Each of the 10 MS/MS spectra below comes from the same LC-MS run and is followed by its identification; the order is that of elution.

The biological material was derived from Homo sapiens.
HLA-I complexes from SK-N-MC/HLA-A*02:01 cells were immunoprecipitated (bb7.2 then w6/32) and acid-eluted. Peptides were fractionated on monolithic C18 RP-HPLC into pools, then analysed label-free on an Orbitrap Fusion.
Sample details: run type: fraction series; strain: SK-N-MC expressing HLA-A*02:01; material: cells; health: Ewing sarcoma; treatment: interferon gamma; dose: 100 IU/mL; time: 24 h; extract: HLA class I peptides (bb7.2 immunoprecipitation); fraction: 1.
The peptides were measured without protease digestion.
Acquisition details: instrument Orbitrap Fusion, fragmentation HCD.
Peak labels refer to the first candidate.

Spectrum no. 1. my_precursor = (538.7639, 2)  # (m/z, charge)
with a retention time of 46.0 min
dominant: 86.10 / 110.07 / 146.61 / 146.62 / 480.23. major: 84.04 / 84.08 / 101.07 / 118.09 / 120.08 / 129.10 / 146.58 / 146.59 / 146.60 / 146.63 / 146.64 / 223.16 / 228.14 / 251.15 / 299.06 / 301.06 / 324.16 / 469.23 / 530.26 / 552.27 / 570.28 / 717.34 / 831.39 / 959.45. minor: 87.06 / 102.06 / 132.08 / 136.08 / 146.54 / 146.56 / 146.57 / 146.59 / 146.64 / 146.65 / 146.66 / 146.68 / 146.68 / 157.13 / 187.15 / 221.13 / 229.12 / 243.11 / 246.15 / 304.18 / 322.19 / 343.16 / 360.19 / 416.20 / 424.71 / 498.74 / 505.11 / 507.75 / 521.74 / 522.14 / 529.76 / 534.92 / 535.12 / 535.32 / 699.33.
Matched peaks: 118.09 -> y1, 246.15 -> y2, 360.19 -> y3, 251.15 -> b2, 322.19 -> b3, 469.23 -> b4, 570.28 -> b5, 717.34 -> b6, 831.39 -> b7, 416.20 -> b7(2+), 959.45 -> b8, 480.23 -> b8(2+), 228.14 -> y2-H2O, 229.12 -> y2-NH3, 343.16 -> y3-NH3, 304.18 -> b3-H2O, 552.27 -> b5-H2O, 699.33 -> b6-H2O, 223.16 -> a2, 529.76 -> precursor-H2O(2+), 530.26 -> precursor-NH3(2+), 243.11 -> internal NQ, 84.04 -> imm. Q-NH3, 86.10 -> imm. L/I, 87.06 -> imm. N, 101.07 -> imm. Q, 110.07 -> imm. H, 120.08 -> imm. F
Rank 1: HLAM[Oxidation]TFNQV
Confidence: confident, 99%
Molecular formula: C47H73N13O14S

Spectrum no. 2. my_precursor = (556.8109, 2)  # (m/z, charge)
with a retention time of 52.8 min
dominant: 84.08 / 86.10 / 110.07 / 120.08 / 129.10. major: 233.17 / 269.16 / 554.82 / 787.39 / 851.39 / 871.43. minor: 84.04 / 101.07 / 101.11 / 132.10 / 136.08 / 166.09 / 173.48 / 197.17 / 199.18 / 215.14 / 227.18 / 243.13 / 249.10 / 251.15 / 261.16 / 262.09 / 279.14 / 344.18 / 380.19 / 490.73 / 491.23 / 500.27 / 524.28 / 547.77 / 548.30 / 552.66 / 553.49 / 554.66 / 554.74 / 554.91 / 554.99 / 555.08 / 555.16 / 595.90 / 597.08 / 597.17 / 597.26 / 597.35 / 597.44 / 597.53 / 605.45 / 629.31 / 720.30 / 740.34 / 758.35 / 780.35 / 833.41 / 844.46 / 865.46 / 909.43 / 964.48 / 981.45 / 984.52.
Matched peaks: 132.10 -> y1, 269.16 -> y2, 629.31 -> y5, 758.35 -> y6, 871.43 -> y7, 984.52 -> y8, 844.46 -> b7, 251.15 -> y2-H2O, 380.19 -> y3-NH3, 740.34 -> y6-H2O, 101.11 -> a1, 548.30 -> precursor-NH3(2+), 344.18 -> internal LET, 84.04 -> imm. E-H2O, 84.08 -> imm. K-NH3, 86.10 -> imm. L/I, 101.07 -> imm. Q, 110.07 -> imm. H
Rank 1: KLLETMQHL
Confidence: confident, 99%
Molecular formula: C49H85N13O14S

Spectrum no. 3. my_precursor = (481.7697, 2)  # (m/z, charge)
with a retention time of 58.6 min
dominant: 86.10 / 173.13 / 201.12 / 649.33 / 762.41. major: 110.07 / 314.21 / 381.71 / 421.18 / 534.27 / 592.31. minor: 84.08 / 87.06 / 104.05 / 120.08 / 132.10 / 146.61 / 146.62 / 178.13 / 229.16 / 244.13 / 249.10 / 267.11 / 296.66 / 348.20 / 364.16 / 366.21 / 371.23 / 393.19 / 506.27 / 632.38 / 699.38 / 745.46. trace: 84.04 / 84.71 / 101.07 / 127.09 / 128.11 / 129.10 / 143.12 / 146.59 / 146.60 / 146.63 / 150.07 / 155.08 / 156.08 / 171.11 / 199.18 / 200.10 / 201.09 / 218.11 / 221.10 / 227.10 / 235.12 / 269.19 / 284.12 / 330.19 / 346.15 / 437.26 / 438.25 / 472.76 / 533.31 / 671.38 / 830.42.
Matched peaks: 132.10 -> y1, 229.16 -> y2, 366.21 -> y3, 592.31 -> y5, 296.66 -> y5(2+), 649.33 -> y6, 762.41 -> y7, 381.71 -> y7(2+), 438.25 -> y8(2+), 201.12 -> b2, 314.21 -> b3, 371.23 -> b4, 348.20 -> y3-H2O, 173.13 -> a2, 472.76 -> precursor-H2O(2+), 127.09 -> internal GP-CO, 143.12 -> internal LG-CO, 155.08 -> internal GP, 171.11 -> internal LG, 227.10 -> internal PE, 235.12 -> internal HP, 249.10 -> internal EH-H2O, 267.11 -> internal EH, 284.12 -> internal GPE, 346.15 -> internal PEH-H2O, 364.16 -> internal PEH, 421.18 -> internal GPEH, 84.04 -> imm. E-H2O, 86.10 -> imm. L/I, 110.07 -> imm. H
Rank 1: SLLGPEHPL
Confidence: confident, 99%
Molecular formula: C44H71N11O13

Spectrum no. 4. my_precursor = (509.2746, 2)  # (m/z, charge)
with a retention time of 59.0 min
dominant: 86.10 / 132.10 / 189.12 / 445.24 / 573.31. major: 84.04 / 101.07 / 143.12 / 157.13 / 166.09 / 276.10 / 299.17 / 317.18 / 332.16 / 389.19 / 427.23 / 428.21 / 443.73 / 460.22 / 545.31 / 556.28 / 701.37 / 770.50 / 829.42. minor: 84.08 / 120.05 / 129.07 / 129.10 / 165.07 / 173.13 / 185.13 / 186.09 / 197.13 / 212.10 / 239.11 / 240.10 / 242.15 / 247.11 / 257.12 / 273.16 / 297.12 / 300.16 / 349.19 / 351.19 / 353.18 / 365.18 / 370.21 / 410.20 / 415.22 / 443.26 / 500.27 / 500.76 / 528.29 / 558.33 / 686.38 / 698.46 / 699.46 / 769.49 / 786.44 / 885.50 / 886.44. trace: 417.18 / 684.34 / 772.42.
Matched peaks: 132.10 -> y1, 189.12 -> y2, 317.18 -> y3, 445.24 -> y4, 558.33 -> y5, 686.38 -> y6, 185.13 -> b2, 332.16 -> b3, 460.22 -> b4, 573.31 -> b5, 701.37 -> b6, 829.42 -> b7, 886.44 -> b8, 299.17 -> y3-H2O, 300.16 -> y3-NH3, 427.23 -> y4-H2O, 428.21 -> y4-NH3, 556.28 -> b5-NH3, 684.34 -> b6-NH3, 157.13 -> a2, 545.31 -> a5, 500.27 -> precursor-H2O(2+), 500.76 -> precursor-NH3(2+), 186.09 -> internal QG, 242.15 -> internal QI, 257.12 -> internal QQ, 276.10 -> internal M[Oxidation]Q, 370.21 -> internal QIQ, 389.19 -> internal LM[Oxidation]Q, 84.04 -> imm. Q-NH3, 86.10 -> imm. L/I, 101.07 -> imm. Q
Rank 1: ALM[Oxidation]QIQQGL
Confidence: confident, 99%
Molecular formula: C43H76N12O14S

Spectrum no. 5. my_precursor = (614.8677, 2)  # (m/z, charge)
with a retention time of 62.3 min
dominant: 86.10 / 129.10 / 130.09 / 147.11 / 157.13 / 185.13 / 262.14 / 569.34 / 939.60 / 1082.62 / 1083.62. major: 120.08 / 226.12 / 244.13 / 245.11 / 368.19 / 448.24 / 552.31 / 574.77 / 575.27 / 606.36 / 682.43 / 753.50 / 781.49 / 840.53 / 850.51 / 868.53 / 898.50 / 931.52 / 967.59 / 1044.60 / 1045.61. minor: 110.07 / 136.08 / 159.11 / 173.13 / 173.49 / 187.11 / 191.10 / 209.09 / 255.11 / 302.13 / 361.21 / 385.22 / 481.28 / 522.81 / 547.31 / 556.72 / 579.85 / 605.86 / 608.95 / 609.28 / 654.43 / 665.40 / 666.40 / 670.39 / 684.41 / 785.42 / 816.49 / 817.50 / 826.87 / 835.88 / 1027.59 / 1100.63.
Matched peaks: 147.11 -> y1, 262.14 -> y2, 361.21 -> y3, 448.24 -> y4, 547.31 -> y5, 816.49 -> y7, 931.52 -> y8, 1044.60 -> y9, 522.81 -> y9(2+), 185.13 -> b2, 569.34 -> b5, 682.43 -> b6, 781.49 -> b7, 868.53 -> b8, 967.59 -> b9, 1082.62 -> b10, 129.10 -> y1-H2O, 130.09 -> y1-NH3, 244.13 -> y2-H2O, 245.11 -> y2-NH3, 552.31 -> b5-NH3, 665.40 -> b6-NH3, 850.51 -> b8-H2O, 157.13 -> a2, 654.43 -> a6, 753.50 -> a7, 840.53 -> a8, 939.60 -> a9, 605.86 -> precursor-H2O(2+), 159.11 -> internal VS-CO, 187.11 -> internal VS, 302.13 -> internal SVD, 385.22 -> internal LDR, 86.10 -> imm. L/I, 817.50 -> y7 isotope, 1045.61 -> y9 isotope, 1083.62 -> b10 isotope
Rank 1: ALLDRIVSVDK
Confidence: confident, 99%
Molecular formula: C54H97N15O17

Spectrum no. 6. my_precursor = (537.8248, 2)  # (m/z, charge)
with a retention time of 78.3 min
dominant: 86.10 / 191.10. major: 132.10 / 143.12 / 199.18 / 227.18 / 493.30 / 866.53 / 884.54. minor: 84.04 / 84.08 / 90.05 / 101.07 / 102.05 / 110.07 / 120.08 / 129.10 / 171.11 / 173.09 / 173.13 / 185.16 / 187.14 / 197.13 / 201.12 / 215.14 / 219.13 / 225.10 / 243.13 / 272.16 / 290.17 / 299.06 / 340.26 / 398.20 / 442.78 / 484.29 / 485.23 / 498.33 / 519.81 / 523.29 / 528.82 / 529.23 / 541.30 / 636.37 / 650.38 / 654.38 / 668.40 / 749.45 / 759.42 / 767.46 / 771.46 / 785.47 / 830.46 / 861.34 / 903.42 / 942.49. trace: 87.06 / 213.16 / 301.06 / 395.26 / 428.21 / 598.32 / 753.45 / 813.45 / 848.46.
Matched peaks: 90.05 -> y1, 191.10 -> y2, 290.17 -> y3, 848.46 -> y9, 227.18 -> b2, 340.26 -> b3, 498.33 -> b5, 785.47 -> b8, 884.54 -> b9, 173.09 -> y2-H2O, 272.16 -> y3-H2O, 830.46 -> y9-H2O, 668.40 -> b7-H2O, 767.46 -> b8-H2O, 866.53 -> b9-H2O, 199.18 -> a2, 528.82 -> precursor-H2O(2+), 143.12 -> internal LG-CO, 171.11 -> internal LG, 173.13 -> internal VT-CO, 201.12 -> internal VT, 86.10 -> imm. L/I
Rank 1: ILLGTTSVVTA
Confidence: confident, 99%
Molecular formula: C48H87N11O16

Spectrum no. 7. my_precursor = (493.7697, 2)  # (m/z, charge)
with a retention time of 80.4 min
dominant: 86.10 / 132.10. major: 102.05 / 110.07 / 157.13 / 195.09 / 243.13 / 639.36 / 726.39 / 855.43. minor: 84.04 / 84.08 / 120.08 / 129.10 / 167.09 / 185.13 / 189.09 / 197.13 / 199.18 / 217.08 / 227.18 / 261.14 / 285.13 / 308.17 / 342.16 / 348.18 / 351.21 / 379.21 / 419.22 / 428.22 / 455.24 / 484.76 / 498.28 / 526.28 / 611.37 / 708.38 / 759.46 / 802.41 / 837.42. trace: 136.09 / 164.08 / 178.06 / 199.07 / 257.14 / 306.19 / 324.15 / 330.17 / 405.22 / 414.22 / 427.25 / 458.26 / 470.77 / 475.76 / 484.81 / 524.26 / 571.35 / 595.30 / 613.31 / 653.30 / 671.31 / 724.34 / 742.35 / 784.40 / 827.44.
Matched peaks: 132.10 -> y1, 261.14 -> y2, 348.18 -> y3, 802.41 -> y7, 185.13 -> b2, 379.21 -> b4, 526.28 -> b5, 639.36 -> b6, 726.39 -> b7, 855.43 -> b8, 428.22 -> b8(2+), 243.13 -> y2-H2O, 330.17 -> y3-H2O, 784.40 -> y7-H2O, 708.38 -> b7-H2O, 837.42 -> b8-H2O, 419.22 -> b8-H2O(2+), 157.13 -> a2, 351.21 -> a4, 498.28 -> a5, 611.37 -> a6, 827.44 -> a8, 484.76 -> precursor-H2O(2+), 167.09 -> internal GH-CO, 189.09 -> internal SE-CO, 195.09 -> internal GH, 199.07 -> internal SE-H2O, 217.08 -> internal SE, 257.14 -> internal HF-CO, 285.13 -> internal HF, 308.17 -> internal LGH, 342.16 -> internal GHF, 455.24 -> internal LGHF, 84.04 -> imm. E-H2O, 86.10 -> imm. L/I, 102.05 -> imm. E, 110.07 -> imm. H, 120.08 -> imm. F
Rank 1: ALGHFLSEL
Confidence: confident, 99%
Molecular formula: C46H71N11O13

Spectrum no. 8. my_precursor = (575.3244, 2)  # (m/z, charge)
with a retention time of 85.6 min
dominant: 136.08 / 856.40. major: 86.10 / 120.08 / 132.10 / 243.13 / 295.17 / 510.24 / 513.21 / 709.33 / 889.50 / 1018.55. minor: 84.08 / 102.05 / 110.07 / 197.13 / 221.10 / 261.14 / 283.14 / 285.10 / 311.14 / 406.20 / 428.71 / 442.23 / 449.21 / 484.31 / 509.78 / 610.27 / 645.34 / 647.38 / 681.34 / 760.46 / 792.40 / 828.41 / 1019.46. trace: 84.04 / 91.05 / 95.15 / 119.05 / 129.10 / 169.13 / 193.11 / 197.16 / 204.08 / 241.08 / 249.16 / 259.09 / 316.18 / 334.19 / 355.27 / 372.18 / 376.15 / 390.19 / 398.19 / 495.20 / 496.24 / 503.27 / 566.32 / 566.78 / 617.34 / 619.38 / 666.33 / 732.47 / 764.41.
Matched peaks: 132.10 -> y1, 261.14 -> y2, 390.19 -> y3, 503.27 -> y4, 666.33 -> y5, 355.27 -> b3, 484.31 -> b4, 647.38 -> b5, 760.46 -> b6, 889.50 -> b7, 1018.55 -> b8, 509.78 -> b8(2+), 243.13 -> y2-H2O, 372.18 -> y3-H2O, 619.38 -> a5, 732.47 -> a6, 566.32 -> precursor-H2O(2+), 406.20 -> internal LEY, 84.04 -> imm. E-H2O, 84.08 -> imm. K-NH3, 86.10 -> imm. L/I, 102.05 -> imm. E, 136.08 -> imm. Y
Rank 1: KLLEYIEEI
Confidence: confident, 99%
Molecular formula: C54H88N10O17
Another precursor seems to contribute: HM[Oxidation]LDPVFYL (2+), giving 285.10 -> b2, 295.17 -> y2, 398.19 -> b3, 442.23 -> y3, 513.21 -> b4, 610.27 -> b5, 709.33 -> b6, 856.40 -> b7, 1019.46 -> b8

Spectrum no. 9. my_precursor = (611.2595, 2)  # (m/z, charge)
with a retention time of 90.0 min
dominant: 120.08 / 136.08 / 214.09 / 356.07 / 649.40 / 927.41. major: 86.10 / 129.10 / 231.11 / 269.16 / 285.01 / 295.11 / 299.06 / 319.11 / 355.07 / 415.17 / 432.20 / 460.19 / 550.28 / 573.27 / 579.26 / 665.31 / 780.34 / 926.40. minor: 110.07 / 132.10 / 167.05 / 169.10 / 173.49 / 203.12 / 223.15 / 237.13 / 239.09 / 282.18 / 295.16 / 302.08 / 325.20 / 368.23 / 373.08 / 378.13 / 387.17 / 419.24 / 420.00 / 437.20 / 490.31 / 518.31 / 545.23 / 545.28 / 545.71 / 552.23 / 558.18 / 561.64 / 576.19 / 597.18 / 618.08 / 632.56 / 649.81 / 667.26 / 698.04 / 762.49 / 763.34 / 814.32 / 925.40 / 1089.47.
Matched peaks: 132.10 -> y1, 419.24 -> y3, 550.28 -> y4, 665.31 -> y5, 780.34 -> y6, 927.41 -> y7, 295.11 -> b2, 545.71 -> b8(2+), 231.11 -> b2-CH4SO, 579.26 -> precursor-CH4SO(2+), 378.13 -> internal FDD, 86.10 -> imm. L/I, 120.08 -> imm. F
Rank 1: FM[Oxidation]FDDMMRI
Confidence: confident, 99%
Molecular formula: C53H80N12O15S3

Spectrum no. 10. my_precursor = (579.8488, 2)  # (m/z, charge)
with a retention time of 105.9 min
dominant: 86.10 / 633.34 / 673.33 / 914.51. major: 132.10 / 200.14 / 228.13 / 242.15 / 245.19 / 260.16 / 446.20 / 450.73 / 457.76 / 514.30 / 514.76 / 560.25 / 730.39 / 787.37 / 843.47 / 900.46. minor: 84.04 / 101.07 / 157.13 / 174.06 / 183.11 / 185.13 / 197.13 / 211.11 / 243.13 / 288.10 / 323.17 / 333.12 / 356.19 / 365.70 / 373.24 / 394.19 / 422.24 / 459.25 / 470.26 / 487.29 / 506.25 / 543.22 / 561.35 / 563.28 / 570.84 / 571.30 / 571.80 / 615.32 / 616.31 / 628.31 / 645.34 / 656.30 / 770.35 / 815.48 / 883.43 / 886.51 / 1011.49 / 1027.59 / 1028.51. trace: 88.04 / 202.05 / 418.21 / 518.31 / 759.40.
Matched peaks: 132.10 -> y1, 245.19 -> y2, 518.31 -> b4, 633.34 -> b5, 730.39 -> b6, 365.70 -> b6(2+), 843.47 -> b7, 422.24 -> b7(2+), 914.51 -> b8, 457.76 -> b8(2+), 1027.59 -> b9, 514.30 -> b9(2+), 615.32 -> b5-H2O, 616.31 -> b5-NH3, 815.48 -> a7, 886.51 -> a8, 570.84 -> precursor-H2O(2+), 157.13 -> internal LA-CO, 185.13 -> internal LA, 86.10 -> imm. L/I, 88.04 -> imm. D
Rank 1: RLFTDPLALL
Confidence: confident, 99%
Molecular formula: C55H91N13O14